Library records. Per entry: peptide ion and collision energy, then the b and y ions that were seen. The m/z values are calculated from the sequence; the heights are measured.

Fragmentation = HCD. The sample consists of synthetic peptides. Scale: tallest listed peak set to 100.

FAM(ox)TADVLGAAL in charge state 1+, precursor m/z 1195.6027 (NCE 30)
366.148 -> 42 "b3"
467.196 -> 25 "b4"
538.233 -> 35 "b5"
653.260 -> 100 "b6"
752.328 -> 52 "b7"
865.412 -> 14 "b8"
922.434 -> 17 "b9"
993.471 -> 19 "b10"

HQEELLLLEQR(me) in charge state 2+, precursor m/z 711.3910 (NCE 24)
189.135 -> 6 "y1"
266.125 -> 79 "b2"
317.193 -> 28 "y2"
395.167 -> 14 "b3"
446.236 -> 20 "y3"
524.210 -> 15 "b4"
559.320 -> 25 "y4"
637.294 -> 19 "b5"
642.862 -> 42 "y10^2"
672.404 -> 37 "y5"
750.378 -> 23 "b6"
785.488 -> 26 "y6"
863.462 -> 15 "b7"
898.572 -> 18 "y7"
976.546 -> 14 "b8"
1027.615 -> 23 "y8"
1105.589 -> 15 "b9"
1156.657 -> 100 "y9"
1233.647 -> 3 "b10"
1284.716 -> 27 "y10"

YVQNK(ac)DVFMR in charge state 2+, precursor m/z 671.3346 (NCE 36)
175.119 -> 45 "y1"
263.139 -> 21 "b2"
306.159 -> 28 "y2"
391.198 -> 7 "b3"
419.218 -> 4 "y6^2"
453.228 -> 63 "y3"
505.241 -> 2 "b4"
552.296 -> 89 "y4"
667.323 -> 72 "y5"
675.346 -> 1 "b5"
837.429 -> 44 "y6"
951.472 -> 100 "y7"
1079.530 -> 92 "y8"
1178.599 -> 10 "y9"

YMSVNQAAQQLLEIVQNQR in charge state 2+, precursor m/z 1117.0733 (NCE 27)
175.119 -> 15 "y1"
295.111 -> 11 "b2"
303.178 -> 15 "y2"
382.143 -> 13 "b3"
417.220 -> 39 "y3"
481.212 -> 3 "b4"
545.279 -> 92 "y4"
595.254 -> 8 "b5"
644.347 -> 100 "y5"
723.313 -> 11 "b6"
757.432 -> 56 "y6"
794.350 -> 13 "b7"
819.950 -> 2 "y14^2"
865.387 -> 9 "b8"
876.971 -> 4 "y15^2"
886.474 -> 70 "y7"
926.505 -> 2 "y16^2"
970.021 -> 4 "y17^2"
993.446 -> 9 "b9"
999.558 -> 58 "y8"
1035.542 -> 1 "y18^2"
1112.642 -> 40 "y9"
1121.504 -> 9 "b10"
1234.589 -> 11 "b11"
1240.701 -> 39 "y10"
1347.673 -> 7 "b12"
1368.759 -> 38 "y11"
1439.797 -> 46 "y12"
1476.715 -> 7 "b13"
1510.834 -> 31 "y13"
1589.799 -> 5 "b14"
1638.892 -> 10 "y14"
1688.868 -> 3 "b15"
1752.935 -> 13 "y15"
1939.036 -> 1 "y17"

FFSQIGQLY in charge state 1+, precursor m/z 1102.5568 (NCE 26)
182.081 -> 5 "y1"
295.144 -> 32 "b2"
382.176 -> 10 "b3"
423.224 -> 11 "y3"
480.245 -> 10 "y4"
510.235 -> 88 "b4"
593.329 -> 49 "y5"
623.319 -> 100 "b5"
680.340 -> 24 "b6"
721.388 -> 12 "y6"
808.399 -> 70 "b7"
921.483 -> 70 "b8"

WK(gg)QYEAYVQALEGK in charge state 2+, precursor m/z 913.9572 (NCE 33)
147.113 -> 33 "y1"
204.134 -> 68 "y2"
333.177 -> 26 "y3"
429.224 -> 57 "b2"
446.261 -> 44 "y4"
517.298 -> 59 "y5"
557.283 -> 51 "b3"
645.357 -> 62 "y6"
744.425 -> 47 "y7"
907.488 -> 37 "y8"
920.426 -> 20 "b6"
978.525 -> 39 "y9"
1083.489 -> 22 "b7"
1107.568 -> 51 "y10"
1270.631 -> 100 "y11"
1398.690 -> 78 "y12"

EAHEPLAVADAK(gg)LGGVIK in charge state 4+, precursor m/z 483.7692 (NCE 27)
147.113 -> 23 "y1"
201.087 -> 1 "b2"
260.197 -> 19 "y2"
282.624 -> 6 "b5^2"
293.700 -> 2 "y6^2"
338.146 -> 13 "b3"
339.166 -> 6 "b6^2"
359.265 -> 4 "y3"
374.685 -> 10 "b7^2"
395.571 -> 5 "y11^3"
414.769 -> 16 "y7^2"
416.287 -> 14 "y4"
424.219 -> 6 "b8^2"
450.287 -> 39 "y8^2"
459.738 -> 2 "b9^2"
467.188 -> 28 "b4"
473.308 -> 87 "y5"
489.296 -> 2 "y14^3"
507.801 -> 29 "y9^2"
517.251 -> 3 "b10^2"
543.319 -> 100 "y10^2"
564.241 -> 25 "b5"
586.392 -> 74 "y6"
592.854 -> 50 "y11^2"
628.372 -> 38 "y12^2"
673.839 -> 3 "b12^2"
677.325 -> 34 "b6"
748.362 -> 71 "b7"
828.530 -> 17 "y7"
847.431 -> 12 "b8"
899.567 -> 14 "y8"
1014.594 -> 12 "y9"
1085.631 -> 13 "y10"

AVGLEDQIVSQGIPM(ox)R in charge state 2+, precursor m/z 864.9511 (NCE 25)
171.113 -> 2 "b2"
175.119 -> 5 "y1"
228.134 -> 6 "b3"
322.154 -> 1 "y2"
341.218 -> 4 "b4"
419.207 -> 100 "y3"
470.261 -> 4 "b5"
532.291 -> 4 "y4"
585.288 -> 4 "b6"
589.313 -> 15 "y5"
713.346 -> 7 "b7"
717.371 -> 7 "y6"
779.898 -> 2 "y14^2"
804.403 -> 30 "y7"
826.430 -> 15 "b8"
903.472 -> 27 "y8"
925.499 -> 11 "b9"
1012.531 -> 3 "b10"
1016.556 -> 10 "y9"
1140.589 -> 6 "b11"
1144.614 -> 5 "y10"
1197.611 -> 7 "b12"
1259.641 -> 10 "y11"
1310.695 -> 18 "b13"
1388.684 -> 9 "y12"
1558.789 -> 2 "y14"

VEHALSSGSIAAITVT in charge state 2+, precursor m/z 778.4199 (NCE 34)
110.071 -> 17 "imm(H)"
120.066 -> 11 "y1"
219.134 -> 17 "y2"
229.118 -> 7 "b2"
320.182 -> 4 "y3"
366.177 -> 41 "b3"
434.712 -> 13 "b9^2"
437.214 -> 44 "b4"
491.254 -> 35 "b10^2"
526.772 -> 54 "b11^2"
550.298 -> 45 "b5"
562.291 -> 16 "b12^2"
637.330 -> 24 "b6"
669.357 -> 10 "b14^2"
724.362 -> 11 "b7"
781.384 -> 14 "b8"
868.416 -> 100 "b9"
981.500 -> 27 "b10"
1006.542 -> 7 "y11"
1052.537 -> 76 "b11"
1123.574 -> 79 "b12"
1236.658 -> 7 "b13"

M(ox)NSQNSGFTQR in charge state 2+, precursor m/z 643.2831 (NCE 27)
175.119 -> 21 "y1"
262.086 -> 96 "b2"
303.178 -> 21 "y2"
349.118 -> 38 "b3"
404.225 -> 56 "y3"
469.228 -> 4 "y8^2"
477.176 -> 16 "b4"
512.744 -> 6 "y9^2"
551.294 -> 18 "y4"
569.765 -> 4 "y10^2"
591.219 -> 13 "b5"
608.315 -> 64 "y5"
695.347 -> 74 "y6"
735.273 -> 2 "b7"
809.390 -> 100 "y7"
882.341 -> 5 "b8"
937.449 -> 60 "y8"
983.389 -> 2 "b9"
1024.481 -> 78 "y9"
1111.447 -> 1 "b10"
1138.524 -> 14 "y10"

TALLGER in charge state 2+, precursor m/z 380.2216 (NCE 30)
173.092 -> 59 "b2"
175.119 -> 19 "y1"
286.176 -> 12 "b3"
294.179 -> 1 "y5^2"
304.162 -> 2 "y2"
361.183 -> 56 "y3"
474.267 -> 80 "y4"
587.351 -> 100 "y5"
658.388 -> 18 "y6"